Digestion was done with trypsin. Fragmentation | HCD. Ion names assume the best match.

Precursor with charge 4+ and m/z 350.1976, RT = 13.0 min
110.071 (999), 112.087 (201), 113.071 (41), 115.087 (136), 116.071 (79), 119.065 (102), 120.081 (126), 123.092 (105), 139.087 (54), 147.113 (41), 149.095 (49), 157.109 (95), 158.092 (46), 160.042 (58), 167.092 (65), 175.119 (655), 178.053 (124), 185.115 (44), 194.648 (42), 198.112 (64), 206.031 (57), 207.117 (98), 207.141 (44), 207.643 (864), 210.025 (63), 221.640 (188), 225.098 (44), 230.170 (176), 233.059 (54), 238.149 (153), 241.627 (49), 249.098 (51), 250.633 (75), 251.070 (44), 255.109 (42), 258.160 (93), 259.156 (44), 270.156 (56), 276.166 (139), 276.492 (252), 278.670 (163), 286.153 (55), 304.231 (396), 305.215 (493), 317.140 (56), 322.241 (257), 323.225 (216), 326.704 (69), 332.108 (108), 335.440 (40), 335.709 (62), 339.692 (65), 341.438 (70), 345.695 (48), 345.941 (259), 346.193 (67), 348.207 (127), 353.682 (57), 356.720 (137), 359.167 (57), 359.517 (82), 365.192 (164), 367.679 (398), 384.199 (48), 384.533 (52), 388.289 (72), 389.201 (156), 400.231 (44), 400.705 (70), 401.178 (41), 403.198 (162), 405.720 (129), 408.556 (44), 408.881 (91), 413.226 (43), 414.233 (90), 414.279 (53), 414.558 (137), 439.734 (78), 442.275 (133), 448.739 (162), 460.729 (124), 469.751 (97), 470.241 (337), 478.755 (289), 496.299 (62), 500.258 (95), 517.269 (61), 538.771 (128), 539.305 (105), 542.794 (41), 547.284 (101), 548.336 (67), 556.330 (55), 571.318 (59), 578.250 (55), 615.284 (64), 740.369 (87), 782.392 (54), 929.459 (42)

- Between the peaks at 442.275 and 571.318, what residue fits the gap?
  Taking the difference yields 129.043, in agreement with glutamate (E), residue mass 129.043.

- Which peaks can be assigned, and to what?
  * 110.07 = imm H
* 112.09 = imm R-NH3
* 157.11 = y1-H2O+
* 158.09 = y1-NH3+
* 175.12 = y1+
* 221.64 = b1++
* 238.15 = y5+++
* 270.16 = y4-NH3++
* 276.49 = y6+++
* 278.67 = y4++
* 305.22 = intact tag
* 345.70 = precursor-H2O++++
* 345.94 = precursor-NH3++++
* 346.19 = precursor-NH3++++ isotope
* 348.21 = y5-NH3++
* 356.72 = y5++
* 401.18 = int(EDR)
* 405.72 = y6-NH3++
* 408.56 = b7+++
* 414.23 = y6++
* 414.28 = a1+
* 442.28 = b1+
* 469.75 = y7-H2O++
* 470.24 = y7-NH3++
* 478.76 = y7++
* 539.31 = y4-NH3+
* 556.33 = y4+
* 571.32 = b2+

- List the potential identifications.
  [TMTpro]-HEDRPQRR
Confidence: 0.98

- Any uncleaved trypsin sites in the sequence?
  The count is 1, after R7.

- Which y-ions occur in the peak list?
  y1, y4, y5, y6 and y7.